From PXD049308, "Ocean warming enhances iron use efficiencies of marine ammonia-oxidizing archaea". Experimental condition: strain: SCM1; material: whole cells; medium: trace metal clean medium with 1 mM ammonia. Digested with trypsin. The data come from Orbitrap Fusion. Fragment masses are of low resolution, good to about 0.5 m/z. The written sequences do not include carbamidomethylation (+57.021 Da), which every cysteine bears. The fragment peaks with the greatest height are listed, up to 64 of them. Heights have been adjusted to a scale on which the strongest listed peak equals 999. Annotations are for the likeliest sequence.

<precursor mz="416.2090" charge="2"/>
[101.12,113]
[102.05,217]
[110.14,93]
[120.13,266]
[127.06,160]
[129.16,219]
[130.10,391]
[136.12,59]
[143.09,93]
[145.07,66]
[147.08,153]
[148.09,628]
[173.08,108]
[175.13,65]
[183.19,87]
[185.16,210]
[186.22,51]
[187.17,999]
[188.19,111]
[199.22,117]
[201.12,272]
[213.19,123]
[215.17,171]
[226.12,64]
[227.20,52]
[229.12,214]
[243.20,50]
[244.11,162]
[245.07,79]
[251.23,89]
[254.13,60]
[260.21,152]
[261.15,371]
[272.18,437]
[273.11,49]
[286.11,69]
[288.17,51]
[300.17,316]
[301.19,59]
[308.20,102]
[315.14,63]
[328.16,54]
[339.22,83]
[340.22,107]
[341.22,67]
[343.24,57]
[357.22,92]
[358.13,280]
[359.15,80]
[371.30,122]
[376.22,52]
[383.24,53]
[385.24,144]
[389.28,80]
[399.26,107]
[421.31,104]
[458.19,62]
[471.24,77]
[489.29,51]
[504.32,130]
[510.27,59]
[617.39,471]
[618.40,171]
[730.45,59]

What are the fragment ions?
130.10 → y_1-H2O
145.07 → a_2
148.09 → y_1
173.08 → b_2
243.20 → y_2-H2O
244.11 → a_3
254.13 → b_3-H2O
261.15 → y_2
272.18 → b_3
358.13 → y_3-H2O
359.15 → y_3-H2O isotope
376.22 → y_3
385.24 → b_4

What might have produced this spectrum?
- GDVIADLE | almost certain

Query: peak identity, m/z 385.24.
m/z 385.24: b_4, the first 4 residues (GDVI), charge 1+.